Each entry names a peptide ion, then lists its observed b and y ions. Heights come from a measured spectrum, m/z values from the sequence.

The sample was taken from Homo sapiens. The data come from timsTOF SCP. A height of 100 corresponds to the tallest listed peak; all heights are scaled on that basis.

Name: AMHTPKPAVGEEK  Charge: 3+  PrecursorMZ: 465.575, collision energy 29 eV
Masse 340.1438 Int. 52 (b3)
Masse 365.1925 Int. 49 (y7^2+)
Masse 405.1980 Int. 39 (y3)
Masse 417.7182 Int. 42 (b8^2+)
Masse 429.2400 Int. 64 (y8^2+)
Masse 441.1915 Int. 75 (b4)
Masse 462.2195 Int. 100 (y4)
Masse 467.2524 Int. 89 (b9^2+)
Masse 477.7664 Int. 75 (y9^2+)
Masse 495.7631 Int. 65 (b10^2+)
Masse 528.2902 Int. 96 (y10^2+)
Masse 538.2442 Int. 46 (b5)
Masse 561.2878 Int. 95 (y5)
Masse 596.8196 Int. 51 (y11^2+)
Masse 632.3250 Int. 59 (y6)
Masse 666.3392 Int. 49 (b6)
Masse 729.3777 Int. 90 (y7)
Masse 857.4727 Int. 46 (y8)
Masse 954.5255 Int. 36 (y9)
Masse 1055.5731 Int. 40 (y10)

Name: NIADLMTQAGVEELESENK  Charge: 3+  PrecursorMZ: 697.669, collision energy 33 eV
Masse 228.1343 Int. 24 (b2)
Masse 261.1557 Int. 100 (y2)
Masse 299.1714 Int. 44 (b3)
Masse 390.1983 Int. 83 (y3)
Masse 414.1983 Int. 58 (b4)
Masse 477.2303 Int. 52 (y4)
Masse 527.2824 Int. 93 (b5)
Masse 606.2729 Int. 30 (y5)
Masse 658.3229 Int. 61 (b6)
Masse 666.8175 Int. 47 (y12^2+)
Masse 717.3414 Int. 15 (y13^2+)
Masse 719.3570 Int. 77 (y6)
Masse 759.3705 Int. 32 (b7)
Masse 839.4036 Int. 52 (y15^2+)
Masse 848.3996 Int. 55 (y7)
Masse 887.4291 Int. 54 (b8)
Masse 958.4662 Int. 41 (b9)
Masse 977.4422 Int. 21 (y8)
Masse 1015.4877 Int. 26 (b10)
Masse 1076.5106 Int. 40 (y9)
Masse 1114.5562 Int. 43 (b11)
Masse 1133.5321 Int. 14 (y10)
Masse 1204.5692 Int. 24 (y11)
Masse 1372.6414 Int. 23 (b13)
Masse 1433.6754 Int. 28 (y13)

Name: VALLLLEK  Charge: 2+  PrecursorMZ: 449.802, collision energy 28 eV
Masse 276.1554 Int. 6 (y2)
Masse 389.2395 Int. 67 (y3)
Masse 397.2809 Int. 65 (b4)
Masse 502.3235 Int. 64 (y4)
Masse 615.4076 Int. 53 (y5)
Masse 728.4916 Int. 41 (y6)
Masse 799.5287 Int. 100 (y7)

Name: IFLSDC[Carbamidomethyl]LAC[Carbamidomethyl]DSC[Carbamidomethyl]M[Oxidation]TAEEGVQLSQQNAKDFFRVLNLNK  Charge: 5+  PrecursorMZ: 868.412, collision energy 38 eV
Masse 261.1557 Int. 64 (y2)
Masse 261.1598 Int. 100 (b2)
Masse 374.2398 Int. 49 (y3)
Masse 374.2438 Int. 58 (b3)
Masse 461.2758 Int. 28 (b4)
Masse 488.2827 Int. 25 (y4)
Masse 576.3028 Int. 32 (b5)
Masse 601.3668 Int. 48 (y5)
Masse 961.5157 Int. 20 (y16^2+)

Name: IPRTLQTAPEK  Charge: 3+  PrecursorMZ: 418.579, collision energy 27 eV
Masse 276.1554 Int. 28 (y2)
Masse 337.1794 Int. 48 (y6^2+)
Masse 373.2082 Int. 69 (y3)
Masse 444.2453 Int. 36 (y4)
Masse 468.2929 Int. 65 (b4)
Masse 522.2958 Int. 56 (y9^2+)
Masse 545.2930 Int. 49 (y5)
Masse 570.8222 Int. 100 (y10^2+)
Masse 581.3770 Int. 43 (b5)
Masse 673.3516 Int. 24 (y6)
Masse 709.4355 Int. 40 (b6)
Masse 786.4356 Int. 29 (y7)
Masse 887.4833 Int. 24 (y8)

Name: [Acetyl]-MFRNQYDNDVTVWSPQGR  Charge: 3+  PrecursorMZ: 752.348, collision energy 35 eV
Masse 321.1267 Int. 60 (b2)
Masse 457.2518 Int. 66 (y4)
Masse 544.2838 Int. 74 (y5)
Masse 613.7484 Int. 100 (b9^2+)
Masse 663.2826 Int. 64 (b10^2+)
Masse 719.3293 Int. 59 (b5)
Masse 730.3631 Int. 49 (y6)
Masse 829.4315 Int. 64 (y7)
Masse 882.3927 Int. 51 (b6)
Masse 930.4792 Int. 56 (y8)
Masse 1226.4895 Int. 42 (b9)

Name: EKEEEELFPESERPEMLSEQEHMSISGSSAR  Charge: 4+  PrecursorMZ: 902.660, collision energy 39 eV
Masse 387.1874 Int. 77 (b3)
Masse 477.2416 Int. 61 (y5)
Masse 516.2300 Int. 66 (b4)
Masse 564.2736 Int. 85 (y6)
Masse 645.2726 Int. 64 (b5)
Masse 677.3577 Int. 57 (y7)
Masse 764.3897 Int. 100 (y8)
Masse 887.3993 Int. 89 (b7)
Masse 895.4302 Int. 62 (y9)
Masse 988.4460 Int. 7 (y18^2+)
Masse 1032.4891 Int. 37 (y10)

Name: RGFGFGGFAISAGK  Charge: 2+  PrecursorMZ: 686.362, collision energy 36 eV
Masse 275.1714 Int. 52 (y3)
Masse 362.2034 Int. 69 (y4)
Masse 418.2197 Int. 27 (b4)
Masse 475.2875 Int. 100 (y5)
Masse 546.3246 Int. 37 (y6)
Masse 622.3096 Int. 35 (b6)
Masse 679.3311 Int. 47 (b7)
Masse 826.3995 Int. 29 (b8)
Masse 897.4366 Int. 35 (b9)
Masse 954.5043 Int. 22 (y10)
Masse 1010.5207 Int. 23 (b10)
Masse 1011.5258 Int. 48 (y11)
Masse 1097.5527 Int. 5 (b11)
Masse 1168.5898 Int. 10 (b12)
Masse 1225.6113 Int. 14 (b13)

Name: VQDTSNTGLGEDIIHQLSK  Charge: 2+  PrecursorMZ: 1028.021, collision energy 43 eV
Masse 234.1448 Int. 65 (y2)
Masse 347.2289 Int. 92 (y3)
Masse 444.2089 Int. 91 (b4)
Masse 475.2875 Int. 37 (y4)
Masse 612.3464 Int. 81 (y5)
Masse 645.2839 Int. 84 (b6)
Masse 838.5145 Int. 12 (y7)
Masse 916.4371 Int. 92 (b9)
Masse 973.4585 Int. 100 (b10)
Masse 1410.7587 Int. 45 (y13)

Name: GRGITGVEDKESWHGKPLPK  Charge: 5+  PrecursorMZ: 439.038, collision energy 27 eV
Masse 244.1656 Int. 100 (y2)
Masse 384.2354 Int. 68 (b4)
Masse 454.3024 Int. 56 (y4)
Masse 481.7822 Int. 58 (y8^2+)
Masse 485.2831 Int. 54 (b5)
Masse 525.2982 Int. 83 (y9^2+)
Masse 542.3045 Int. 85 (b6)
Masse 589.8195 Int. 91 (y10^2+)
Masse 639.4188 Int. 52 (y6)
Masse 653.8669 Int. 74 (y11^2+)
Masse 776.4777 Int. 36 (y7)